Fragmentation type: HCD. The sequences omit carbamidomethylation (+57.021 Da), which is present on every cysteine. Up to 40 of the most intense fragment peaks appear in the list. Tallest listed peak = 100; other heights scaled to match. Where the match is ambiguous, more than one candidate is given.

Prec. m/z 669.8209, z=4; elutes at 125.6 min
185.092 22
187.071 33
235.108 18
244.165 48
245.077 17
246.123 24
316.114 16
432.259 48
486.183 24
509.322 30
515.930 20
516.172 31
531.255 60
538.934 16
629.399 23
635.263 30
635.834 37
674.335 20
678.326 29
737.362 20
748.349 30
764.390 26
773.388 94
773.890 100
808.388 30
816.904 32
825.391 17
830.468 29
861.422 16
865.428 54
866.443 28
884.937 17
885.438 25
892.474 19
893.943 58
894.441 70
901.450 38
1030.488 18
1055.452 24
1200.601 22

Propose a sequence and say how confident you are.
  ADESTISWGPSPTFGELGYGDHKPK (almost certain)

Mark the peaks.
185.09 PS internal
187.07 b(2)
244.17 y(2)
245.08 DE internal
316.11 b(3)
486.18 b(5)-H2O
509.32 y(4)
515.93 y(14)^3
674.34 y(12)^2
764.39 y(14)-H2O^2
773.39 y(14)^2
773.89 y(14)^2 iso1
808.39 y(15)-NH3^2
816.90 y(15)^2
865.43 y(16)^2
884.94 y(17)-H2O^2
885.44 y(17)-NH3^2
893.94 y(17)^2
894.44 y(17)^2 iso1
901.45 y(8)
1030.49 y(19)^2
1200.60 y(11)

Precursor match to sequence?
Error in ppm: +1.5 (calculated m/z 669.8199).

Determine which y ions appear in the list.
y2, y4, y8, y11, y12, y14, y15, y16, y17 and y19.

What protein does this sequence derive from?
Protein RCC2 (RCC2, Q9P258), residues 446 to 470.